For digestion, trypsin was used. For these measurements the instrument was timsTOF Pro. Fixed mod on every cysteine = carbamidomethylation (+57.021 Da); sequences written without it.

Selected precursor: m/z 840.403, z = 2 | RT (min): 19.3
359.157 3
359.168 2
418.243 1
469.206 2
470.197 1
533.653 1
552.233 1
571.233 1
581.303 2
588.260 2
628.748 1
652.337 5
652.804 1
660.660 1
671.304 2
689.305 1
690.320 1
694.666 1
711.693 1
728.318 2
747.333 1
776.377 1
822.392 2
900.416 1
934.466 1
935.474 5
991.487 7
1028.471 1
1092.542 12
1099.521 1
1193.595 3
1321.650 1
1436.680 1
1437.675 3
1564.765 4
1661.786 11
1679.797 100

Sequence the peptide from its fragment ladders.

Precursor m/z 840.403 at 2+ works out to 1678.791 Da neutral mass.

y-ion ladder, read starting at the C-terminus, from H2O plus a proton (19.018):
y(n) 418.243: +399.225 = residues left unassigned
y(n) 581.303: +163.060 = Y
y(n) 652.337: +71.034 = A
y(n) 934.466: +282.129 = residues left unassigned
y(n) 991.487: +57.021 = G
y(n) 1092.542: +101.055 = T
y(n) 1193.595: +101.053 = T
y(n) 1321.650: +128.055 = Q
y(n) 1436.680: +115.030 = D
y(n) 1564.765: +128.085 = K
Gap between the last y ion and the whole peptide (MH+): 115.03 = D

Reading the b ions from the N-terminus, with a proton (1.007) as the start:
b(n) 359.157: +358.150 = residues left unassigned
b(n) 588.260: +229.103 = maybe Q + T; order not shown
b(n) 689.305: +101.045 = T
b(n) 900.416: +211.111 = maybe N + P; order not shown
b(n) 1028.471: +128.055 = Q
b(n) 1099.521: +71.050 = A

Across the two ladders, b 900.416 to the complement of y 934.466: 154.08 = maybe G + P; order not shown

Result: DKDQTTG{154.08}QAY{399.225}, incomplete where a mass is shown.

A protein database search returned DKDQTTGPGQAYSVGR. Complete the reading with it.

PG accounts for the 154.08 gap (calc. 154.074).
SVGR accounts for the 399.225 gap (calc. 399.223).
Total: 1678.791 Da calculated, 1678.791 Da from the precursor.

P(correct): 99%
Fragment matches: 359.157 = b3; 418.243 = y4; 469.206 = b4-H2O; 470.197 = b4-NH3; 571.233 = b5-NH3; 581.303 = y5; 588.260 = b5; 652.337 = y6; 652.804 = y13-NH3^2; 671.304 = b6-H2O; 689.305 = b6; 728.318 = b7-H2O; 900.416 = b9; 934.466 = y9; 991.487 = y10; 1028.471 = b10; 1092.542 = y11; 1099.521 = b11; 1193.595 = y12; 1321.650 = y13; 1436.680 = y14; 1564.765 = y15; 1679.797 = prec